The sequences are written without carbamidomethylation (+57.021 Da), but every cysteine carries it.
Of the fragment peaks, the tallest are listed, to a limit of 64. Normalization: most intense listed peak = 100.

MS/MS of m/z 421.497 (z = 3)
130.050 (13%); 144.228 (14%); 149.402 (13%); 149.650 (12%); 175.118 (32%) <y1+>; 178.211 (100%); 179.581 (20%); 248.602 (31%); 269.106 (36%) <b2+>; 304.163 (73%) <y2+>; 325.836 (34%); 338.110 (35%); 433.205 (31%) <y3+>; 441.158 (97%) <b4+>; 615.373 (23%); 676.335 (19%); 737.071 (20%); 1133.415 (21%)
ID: MHDGMEEEER
Confidence: 99%
Not ruled out: -
Modifications: none; Chemical formula: C48H75N15O21S2; Monoisotopic mass: 1261.4703 Da; Matched intensity: 43%; Cleavages seen: 5 of 9; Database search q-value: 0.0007; Source protein: Zinc finger RNA-binding protein isoform X1 (LOC113503285, A0A7E5WJM6); Protein's organism: Trichoplusia ni; Residues the ladder does not order: M1-H2, D3-G4, M5-E7

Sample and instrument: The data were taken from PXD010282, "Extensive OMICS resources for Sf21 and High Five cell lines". Species listed for the study: Spodoptera frugiperda and Trichoplusia ni. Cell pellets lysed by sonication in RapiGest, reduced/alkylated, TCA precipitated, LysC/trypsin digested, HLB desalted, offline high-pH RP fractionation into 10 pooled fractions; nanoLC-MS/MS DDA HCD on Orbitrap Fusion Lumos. Sample details: strain: High Five; material: cells; extract: tryptic peptides, high pH reversed-phase prefractionated; method: MaxQuant Andromeda peak list, HCD FTMS. Digestion was done with trypsin. Where isotope peaks gave a fragment's charge, it was converted to its singly charged m/z.